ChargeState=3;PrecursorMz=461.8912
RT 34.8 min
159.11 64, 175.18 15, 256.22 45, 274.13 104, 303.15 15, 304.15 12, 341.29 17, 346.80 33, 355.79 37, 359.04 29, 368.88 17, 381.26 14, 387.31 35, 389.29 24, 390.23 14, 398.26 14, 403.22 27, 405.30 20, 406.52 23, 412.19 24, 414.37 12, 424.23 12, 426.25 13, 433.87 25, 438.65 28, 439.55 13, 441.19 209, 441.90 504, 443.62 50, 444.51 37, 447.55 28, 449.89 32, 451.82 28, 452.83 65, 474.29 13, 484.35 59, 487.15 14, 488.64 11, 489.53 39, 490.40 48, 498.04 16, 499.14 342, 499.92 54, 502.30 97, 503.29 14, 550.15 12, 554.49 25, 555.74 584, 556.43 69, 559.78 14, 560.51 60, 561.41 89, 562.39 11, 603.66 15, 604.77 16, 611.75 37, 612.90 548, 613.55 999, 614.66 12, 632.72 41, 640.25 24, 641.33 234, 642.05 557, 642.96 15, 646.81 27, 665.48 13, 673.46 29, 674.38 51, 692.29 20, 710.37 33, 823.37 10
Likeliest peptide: TGDLDAHIAWQ(deam)R
P(correct): 0.95
Theoretical neutral mass: 1382.6579 Da; Error: -4.4 ppm; Share of listed intensity explained: 60%; Bond coverage: 7 of 11; Precursor neutral mass: 1382.652 Da; Order taken from the database: A6-H7, A9-R12
Peak labels:
| m/z | ion |
|---|---|
| 256.22 | b3-H2O |
| 274.13 | b3 |
| 355.79 | b7++ |
| 387.31 | b4 |
| 441.90 | y7++ |
| 484.35 | b5-H2O |
| 499.14 | y8++ |
| 502.30 | b5 |
| 503.29 | b5 isotope |
| 555.74 | y9++ |
| 561.41 | y4 |
| 562.39 | y4 isotope |
| 613.55 | y10++ |
| 642.05 | y11++ |
| 674.38 | y5 |
| 710.37 | b7 |

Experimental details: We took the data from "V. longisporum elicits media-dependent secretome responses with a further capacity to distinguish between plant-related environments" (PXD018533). The analysed material came from Verticillium longisporum. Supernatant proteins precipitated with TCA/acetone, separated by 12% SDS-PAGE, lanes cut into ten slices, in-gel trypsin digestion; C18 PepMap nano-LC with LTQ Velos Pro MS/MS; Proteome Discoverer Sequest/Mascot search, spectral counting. Experimental condition: strain: Vl43; material: culture supernatant (exoproteome); medium: simulated xylem medium; time: 4 days in test medium after 4 days pre-culture. Enzyme: trypsin. Instrument used: LTQ Orbitrap Velos. Fragmentation used: CID. Fragments were measured at unit resolution, so match them within 0.5 m/z.